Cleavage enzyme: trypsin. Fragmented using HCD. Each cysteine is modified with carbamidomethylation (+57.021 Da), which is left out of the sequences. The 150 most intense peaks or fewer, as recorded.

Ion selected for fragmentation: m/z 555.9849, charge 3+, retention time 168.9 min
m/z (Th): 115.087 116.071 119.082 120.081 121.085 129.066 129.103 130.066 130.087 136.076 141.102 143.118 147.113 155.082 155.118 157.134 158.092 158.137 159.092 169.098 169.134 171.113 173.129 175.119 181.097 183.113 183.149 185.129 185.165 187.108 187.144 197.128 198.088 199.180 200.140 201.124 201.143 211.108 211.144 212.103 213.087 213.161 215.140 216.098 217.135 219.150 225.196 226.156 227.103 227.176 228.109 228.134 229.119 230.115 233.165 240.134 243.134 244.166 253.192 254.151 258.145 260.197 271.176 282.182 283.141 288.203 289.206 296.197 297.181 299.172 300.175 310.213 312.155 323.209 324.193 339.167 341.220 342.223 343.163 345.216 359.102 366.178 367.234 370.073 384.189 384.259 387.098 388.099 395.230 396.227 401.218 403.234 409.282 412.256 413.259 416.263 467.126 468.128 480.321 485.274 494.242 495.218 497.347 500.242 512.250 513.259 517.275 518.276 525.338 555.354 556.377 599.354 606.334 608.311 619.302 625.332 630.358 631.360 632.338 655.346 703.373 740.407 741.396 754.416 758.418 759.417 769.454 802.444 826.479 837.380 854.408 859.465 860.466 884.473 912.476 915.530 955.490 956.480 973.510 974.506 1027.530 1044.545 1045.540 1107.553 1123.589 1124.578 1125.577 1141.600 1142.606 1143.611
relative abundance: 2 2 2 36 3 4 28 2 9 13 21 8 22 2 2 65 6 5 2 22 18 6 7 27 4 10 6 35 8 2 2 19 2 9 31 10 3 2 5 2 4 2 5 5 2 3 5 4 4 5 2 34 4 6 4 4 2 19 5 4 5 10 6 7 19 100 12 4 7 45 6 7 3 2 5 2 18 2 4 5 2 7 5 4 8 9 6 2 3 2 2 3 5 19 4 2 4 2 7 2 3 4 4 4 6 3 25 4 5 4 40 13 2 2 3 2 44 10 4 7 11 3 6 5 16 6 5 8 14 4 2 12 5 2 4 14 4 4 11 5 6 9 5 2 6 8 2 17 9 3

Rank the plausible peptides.
- ALNLLPANTQINDIR, 0.99

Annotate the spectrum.
141.102	PA-CO internal
157.134	a(2)
158.092	y(1)-NH3
158.137	a(2) M+1
169.098	PA internal
175.119	y(1)
183.149	LP-CO internal
185.129	b(2)
198.088	NT-H2O internal
199.180	LL-CO internal
200.140	LN-CO internal
201.124	DI-CO internal
201.143	LN-CO internal M+1
211.144	LP internal
212.103	TQ-H2O internal
216.098	NT internal
227.176	LL internal
228.134	LN internal
229.119	DI internal
230.115	TQ internal
271.176	a(3)
282.182	LPA internal
283.141	PAN internal
288.203	y(2)
289.206	y(2) M+1
299.172	b(3)
300.175	b(3) M+1
341.220	LNL internal
342.223	LNL internal M+1
343.163	IND internal
384.189	PANT internal
384.259	a(4)
395.230	b(4)-NH3
396.227	LPAN internal
403.234	y(3)
412.256	b(4)
413.259	b(4) M+1
497.347	a(5)
500.242	y(4)-NH3
512.250	PANTQ internal
517.275	y(4)
518.276	y(4) M+1
525.338	b(5)
625.332	PANTQI internal
630.358	y(5)
631.360	y(5) M+1
740.407	y(6)-H2O
758.418	y(6)
759.417	y(6) M+1
859.465	y(7)
860.466	y(7) M+1
955.490	y(8)-H2O
956.480	y(8)-NH3
973.510	y(8)
974.506	y(8) M+1
1044.545	y(9)
1045.540	y(9) M+1
1123.589	y(10)-H2O
1124.578	y(10)-NH3
1125.577	y(10)-NH3 M+1
1141.600	y(10)
1142.606	y(10) M+1
1143.611	y(10) M+2

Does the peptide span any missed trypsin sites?
There are none.